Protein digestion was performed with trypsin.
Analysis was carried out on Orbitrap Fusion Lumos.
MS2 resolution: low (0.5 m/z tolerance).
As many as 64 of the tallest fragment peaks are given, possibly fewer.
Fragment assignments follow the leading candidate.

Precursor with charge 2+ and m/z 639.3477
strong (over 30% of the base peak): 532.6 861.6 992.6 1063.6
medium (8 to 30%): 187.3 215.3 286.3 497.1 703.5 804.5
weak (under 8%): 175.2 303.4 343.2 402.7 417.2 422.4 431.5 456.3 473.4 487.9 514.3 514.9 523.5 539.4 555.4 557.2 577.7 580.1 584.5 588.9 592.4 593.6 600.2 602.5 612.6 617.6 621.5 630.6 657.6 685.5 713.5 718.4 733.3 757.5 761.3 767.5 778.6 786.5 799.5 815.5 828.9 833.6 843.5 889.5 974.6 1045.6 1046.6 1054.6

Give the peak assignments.
175.2 is y1 +R, 473.4 is y4 +GLK, 602.5 is y5 +E, 703.5 is y6 +T, 804.5 is y7 +T, 861.6 is y8 +G, 431.5 is y8++, 992.6 is y9 +M, 497.1 is y9++, 1063.6 is y10 +A, 532.6 is y10++, 588.9 is y11++ +I, 215.3 is b2 +TI, 286.3 is b3 +A, 843.5 is y8-H2O, 974.6 is y9-H2O, 1045.6 is y10-H2O, 523.5 is y10-H2O++, 187.3 is a2, 630.6 is parent-H2O++, 1046.6 is y10-H2O iso1

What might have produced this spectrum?
TIAMGTTEGLKR (confidence 99%)

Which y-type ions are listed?
y1, y4, y5, y6, y7, y8, y9, y10 and y11.

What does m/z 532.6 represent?
That's y10++ at m/z 532.6, in other words the last 10 residues (AMGTTEGLKR), charge 2+.

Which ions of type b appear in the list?
b2 and b3.

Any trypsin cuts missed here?
Total missed: 1 (after K11).